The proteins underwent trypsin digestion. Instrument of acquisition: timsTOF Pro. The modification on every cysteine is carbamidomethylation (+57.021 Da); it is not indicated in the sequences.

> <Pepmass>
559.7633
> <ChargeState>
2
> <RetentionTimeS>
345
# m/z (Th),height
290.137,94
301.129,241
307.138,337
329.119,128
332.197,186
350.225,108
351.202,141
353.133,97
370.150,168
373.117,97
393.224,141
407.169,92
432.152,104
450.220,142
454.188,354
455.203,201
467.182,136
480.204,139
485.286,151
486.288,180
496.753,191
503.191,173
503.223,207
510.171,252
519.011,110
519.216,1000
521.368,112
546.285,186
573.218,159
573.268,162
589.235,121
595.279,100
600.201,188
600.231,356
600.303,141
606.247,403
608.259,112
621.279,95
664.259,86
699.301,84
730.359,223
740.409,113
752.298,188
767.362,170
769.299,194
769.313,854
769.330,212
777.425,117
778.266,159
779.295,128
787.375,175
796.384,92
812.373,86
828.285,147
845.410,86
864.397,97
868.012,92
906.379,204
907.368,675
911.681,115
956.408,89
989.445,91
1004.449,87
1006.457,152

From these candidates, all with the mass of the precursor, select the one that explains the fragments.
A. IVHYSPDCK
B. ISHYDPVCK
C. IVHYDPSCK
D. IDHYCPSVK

A, which is IVHYSPDCK.

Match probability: 0.99
Annotation:
y2 +CK 307.138
y4 +PD 519.216
y5 +S 606.247
y6 +Y 769.313
y7 +H 906.379
y8++ +V 503.223
b3 +IVH 350.225
b5 +YS 600.303
b7 +PD 812.373
y5-NH3 589.235
y6-NH3 752.298
internal PDC 373.117